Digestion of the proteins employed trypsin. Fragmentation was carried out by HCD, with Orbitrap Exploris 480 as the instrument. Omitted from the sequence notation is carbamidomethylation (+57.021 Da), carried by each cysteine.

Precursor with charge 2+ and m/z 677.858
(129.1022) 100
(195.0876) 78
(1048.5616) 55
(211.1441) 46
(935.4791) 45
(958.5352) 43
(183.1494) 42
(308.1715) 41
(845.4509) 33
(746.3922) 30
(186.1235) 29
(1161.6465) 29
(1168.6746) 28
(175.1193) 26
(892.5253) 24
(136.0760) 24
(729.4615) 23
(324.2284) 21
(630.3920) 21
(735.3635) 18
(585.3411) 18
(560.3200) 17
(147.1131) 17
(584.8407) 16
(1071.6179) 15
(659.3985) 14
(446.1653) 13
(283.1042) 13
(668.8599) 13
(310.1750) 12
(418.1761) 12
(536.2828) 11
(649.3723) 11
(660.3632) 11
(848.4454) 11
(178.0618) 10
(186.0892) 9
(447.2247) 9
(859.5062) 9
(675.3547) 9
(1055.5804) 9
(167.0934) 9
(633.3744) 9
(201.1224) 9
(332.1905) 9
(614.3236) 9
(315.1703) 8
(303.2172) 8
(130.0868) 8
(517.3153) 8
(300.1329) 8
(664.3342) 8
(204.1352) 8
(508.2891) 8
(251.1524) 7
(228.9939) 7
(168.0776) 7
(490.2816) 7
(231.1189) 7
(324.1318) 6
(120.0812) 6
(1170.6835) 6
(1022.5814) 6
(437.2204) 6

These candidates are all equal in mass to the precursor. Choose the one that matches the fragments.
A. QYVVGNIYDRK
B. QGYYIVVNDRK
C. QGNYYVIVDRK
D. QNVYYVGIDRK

C fits best.

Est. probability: 0.99
Identified fragments:
y1-H2O 129.1022
y7 892.5253
imm(Y) 136.0760
y6 729.4615
y5 630.3920
y1 147.1131
b4-NH3 446.1653
b3-NH3 283.1042
precursor-H2O++ 668.8599
b2 186.0892
y8 1055.5804
y2 303.2172
y1-NH3 130.0868
y4 517.3153
b3 300.1329
b2-H2O 168.0776